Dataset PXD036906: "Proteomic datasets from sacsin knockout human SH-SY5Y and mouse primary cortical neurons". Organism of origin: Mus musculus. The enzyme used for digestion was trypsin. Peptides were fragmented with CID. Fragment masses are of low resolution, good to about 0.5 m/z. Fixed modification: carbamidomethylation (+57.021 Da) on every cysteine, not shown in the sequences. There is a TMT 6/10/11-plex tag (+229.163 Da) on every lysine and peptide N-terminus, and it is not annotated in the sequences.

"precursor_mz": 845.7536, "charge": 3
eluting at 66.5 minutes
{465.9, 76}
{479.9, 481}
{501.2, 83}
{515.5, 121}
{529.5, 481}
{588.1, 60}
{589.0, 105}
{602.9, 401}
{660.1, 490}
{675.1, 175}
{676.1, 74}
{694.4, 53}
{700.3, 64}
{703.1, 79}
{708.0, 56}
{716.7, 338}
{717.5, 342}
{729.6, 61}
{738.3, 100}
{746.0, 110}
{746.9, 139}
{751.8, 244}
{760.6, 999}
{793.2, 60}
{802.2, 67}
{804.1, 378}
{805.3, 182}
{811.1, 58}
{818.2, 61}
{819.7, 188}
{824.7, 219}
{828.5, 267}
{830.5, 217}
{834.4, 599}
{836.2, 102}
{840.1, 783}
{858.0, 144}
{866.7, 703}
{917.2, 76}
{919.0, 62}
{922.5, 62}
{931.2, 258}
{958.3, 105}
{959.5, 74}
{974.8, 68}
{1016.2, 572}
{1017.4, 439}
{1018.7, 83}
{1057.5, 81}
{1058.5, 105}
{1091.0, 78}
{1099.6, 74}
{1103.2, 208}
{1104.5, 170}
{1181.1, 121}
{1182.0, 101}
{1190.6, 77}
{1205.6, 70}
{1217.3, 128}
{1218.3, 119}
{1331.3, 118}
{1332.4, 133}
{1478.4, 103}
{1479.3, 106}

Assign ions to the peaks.
y3 +YYR 501.2; y4 +S 588.1; y5 +S 675.1; y6 +E 804.1; y7 +D 919.0; y8 +P 1016.2; y9 +S 1103.2; y10 +N 1217.3; y11 +N 1331.3; y12 +F 1478.4; b5 830.5; b6 +Q 958.3; b6^2+ 479.9; b7 +V 1057.5; b7^2+ 529.5; b8^2+ +F 602.9; b9^2+ +N 660.1; b10^2+ +N 716.7; b11^2+ +S 760.6; b13^2+ +PD 866.7; b14^2+ +E 931.2; b17^2+ +SSY 1099.6; b18^2+ +Y 1181.1; b4-17 700.3; b11-17^2+ or b11-18^2+ 751.8; y5 M+1 676.1; y6 M+1 805.3; b6 M+1 959.5; y8 M+1 1017.4; y10 M+1 1218.3; y12 M+1 1479.3

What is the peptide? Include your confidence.
#1 RSPFLQVFNNSPDESSYYR: 99%

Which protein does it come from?
Protein transport protein Sec23A (Sec23a, Q01405), residues 586 to 604 (shared; other genes: 1).

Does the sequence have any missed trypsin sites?
The chain stayed uncut after R1, which makes 1.

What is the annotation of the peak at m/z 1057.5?
At m/z 1057.5: b7, corresponding to the first 7 residues (RSPFLQV), charge 1+.

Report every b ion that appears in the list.
b5, b6, b7, b8, b9, b10, b11, b13, b14, b17 and b18.